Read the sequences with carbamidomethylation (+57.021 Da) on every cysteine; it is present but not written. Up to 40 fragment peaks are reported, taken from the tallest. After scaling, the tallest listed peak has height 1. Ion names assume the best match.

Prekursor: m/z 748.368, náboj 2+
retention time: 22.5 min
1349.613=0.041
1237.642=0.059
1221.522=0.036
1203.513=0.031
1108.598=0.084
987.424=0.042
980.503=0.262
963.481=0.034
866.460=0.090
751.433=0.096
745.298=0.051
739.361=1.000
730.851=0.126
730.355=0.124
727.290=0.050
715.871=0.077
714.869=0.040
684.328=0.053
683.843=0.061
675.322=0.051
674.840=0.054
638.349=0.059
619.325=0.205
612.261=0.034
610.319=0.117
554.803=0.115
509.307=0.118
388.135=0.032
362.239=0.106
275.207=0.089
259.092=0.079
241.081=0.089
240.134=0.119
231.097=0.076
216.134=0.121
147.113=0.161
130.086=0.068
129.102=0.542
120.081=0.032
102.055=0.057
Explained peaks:
mz,ion
147.113,y1
275.207,y2
362.239,y3
509.307,y4
638.349,y5
751.433,y6
866.460,y7
980.503,y8
1108.598,y9
554.803,y9^2
1237.642,y10
619.325,y10^2
683.843,y11^2
259.092,b2
388.135,b3
745.298,b6
987.424,b8
1221.522,b10
1349.613,b11
129.102,y1-H2O
130.086,y1-NH3
963.481,y8-NH3
610.319,y10-H2O^2
674.840,y11-H2O^2
241.081,b2-H2O
612.261,b5-H2O
727.290,b6-H2O
1203.513,b10-H2O
102.055,a1
231.097,a2
739.361,precursor-H2O^2
216.134,int(SK)
120.081,imm. F
Peptide: EEEKNDLEFSKK
Estimated confidence: 99%
PTMs: none
Chemical formula: C64H102N16O25
Monoisotopic mass: 1494.7202 Da
Matched intensity: 87%
Cleavages seen: 11 of 11
Taxon: Marchantia polymorpha
Order not fixed by the main ion series: none

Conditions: Species sampled: Marchantia polymorpha. Experimental condition: run type: fraction series; material: thallus with rhizoids; pooled conditions: Tak-1, Tak-2, Mpfer-1, Mpmri-1; extract: strong cation exchange fractionation; fraction: SCX fraction 7. Proteolysis: trypsin. The peptide ions were fragmented by HCD; the mass spectrometer was Q Exactive Plus.